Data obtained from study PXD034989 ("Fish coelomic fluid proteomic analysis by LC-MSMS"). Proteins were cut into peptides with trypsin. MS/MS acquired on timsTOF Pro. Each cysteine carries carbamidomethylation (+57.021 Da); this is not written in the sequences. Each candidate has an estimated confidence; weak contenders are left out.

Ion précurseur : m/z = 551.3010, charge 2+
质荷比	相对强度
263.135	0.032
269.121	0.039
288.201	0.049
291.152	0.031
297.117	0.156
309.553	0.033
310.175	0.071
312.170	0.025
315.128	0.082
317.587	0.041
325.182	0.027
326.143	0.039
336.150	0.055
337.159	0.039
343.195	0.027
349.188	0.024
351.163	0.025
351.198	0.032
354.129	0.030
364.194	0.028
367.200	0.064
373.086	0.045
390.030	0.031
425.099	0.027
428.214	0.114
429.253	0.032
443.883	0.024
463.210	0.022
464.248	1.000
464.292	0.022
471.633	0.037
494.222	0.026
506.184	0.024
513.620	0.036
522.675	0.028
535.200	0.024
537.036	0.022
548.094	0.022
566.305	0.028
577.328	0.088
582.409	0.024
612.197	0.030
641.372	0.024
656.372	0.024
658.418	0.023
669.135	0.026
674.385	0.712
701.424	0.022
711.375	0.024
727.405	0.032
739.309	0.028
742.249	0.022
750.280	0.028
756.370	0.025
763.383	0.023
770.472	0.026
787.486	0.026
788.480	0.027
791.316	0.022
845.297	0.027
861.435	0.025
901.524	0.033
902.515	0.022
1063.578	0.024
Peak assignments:
ion	m/z
y2+	310.175
y3+	367.200
y4+	464.248
y5+	577.328
y6+	674.385
y8+	901.524
b3+	315.128
b4+	428.214
y3-H2O+	349.188
b3-H2O+	297.117
Candidates, best first: {"EANLPLPGYK": "firm, 99%"}
Modified residues: none
Calculated monoisotopic mass: 1100.5866 Da
Mass error: +0.8 ppm
Matched intensity: 60%
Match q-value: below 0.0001
Observed mass: 1100.587 Da